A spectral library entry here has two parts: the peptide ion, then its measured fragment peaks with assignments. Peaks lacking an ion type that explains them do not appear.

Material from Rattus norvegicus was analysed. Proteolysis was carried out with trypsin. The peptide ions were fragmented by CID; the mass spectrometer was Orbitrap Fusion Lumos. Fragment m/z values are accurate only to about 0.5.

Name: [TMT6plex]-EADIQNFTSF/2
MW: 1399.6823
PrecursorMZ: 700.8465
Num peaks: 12
253.19 14 y2
354.20 29 y3
501.21 10 y4
545.24 5 b3
615.26 24 y5
658.35 20 b4
691.94 85 p-H2O 2+
786.39 38 b5
900.48 28 b6
1047.52 100 b7
1048.49 5 b7 iso1
1148.59 54 b8
Probability correct: 0.99

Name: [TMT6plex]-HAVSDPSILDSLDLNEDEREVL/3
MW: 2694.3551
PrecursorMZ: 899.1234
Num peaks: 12
724.08 2 b12-H2O 2+
733.14 3 b12 2+
779.64 13 b19 3+
790.49 5 b13 2+
816.89 10 b20-NH3 3+ or b20-H2O 3+
822.64 100 b20 3+
855.68 44 b21 3+
968.69 3 b16 2+
1090.83 4 b18 2+
1168.90 9 b19 2+
1233.43 60 b20 2+
1283.13 2 b21 2+
Probability correct: 0.99

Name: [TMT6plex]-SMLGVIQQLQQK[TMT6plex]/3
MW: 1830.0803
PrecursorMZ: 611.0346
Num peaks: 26
373.40 10 y4 2+
376.29 79 y1
377.25 15 y1 iso1
415.79 20 b6 2+
437.44 12 y5 2+
480.01 19 b7 2+
501.51 18 y6 2+
504.33 63 y2
505.32 17 y2 iso1
544.03 83 b8 2+
558.06 10 y7 2+
600.32 100 b9 2+ or b4-H2O
605.17 12 p-H2O 3+
632.41 67 y3
633.43 21 y3 iso1
664.69 20 b10 2+
717.41 41 b5
718.40 16 b5 iso1
728.33 46 b11 2+
745.50 16 y4
830.51 39 b6
831.48 16 b6 iso1
958.59 16 b7
959.56 10 b7 iso1
1086.64 12 b8
1199.76 10 b9
Probability correct: 0.99

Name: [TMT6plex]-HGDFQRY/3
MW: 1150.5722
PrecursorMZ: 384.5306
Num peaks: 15
120.11 11 imm. F
184.19 23 b1 2+
270.22 85 b3 2+
307.30 21 y4 2+
338.17 15 y2
343.62 11 b4 2+
364.73 12 y5 2+
367.13 54 b1
368.30 8 b1 iso1
378.65 100 p-H2O 3+
466.19 33 y3
485.82 8 b6 2+
539.26 25 b3
613.31 49 y4
614.31 11 y4 iso1
Probability correct: 0.99

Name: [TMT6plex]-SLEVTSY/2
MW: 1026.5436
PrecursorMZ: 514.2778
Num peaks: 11
182.13 18 y1
269.09 18 y2
317.22 5 b1
370.16 17 y3
469.34 11 y4
505.30 100 p-H2O 2+
559.34 6 b3
658.37 23 b4
759.39 32 b5
828.46 6 b6-H2O
846.52 61 b6
Probability correct: 0.99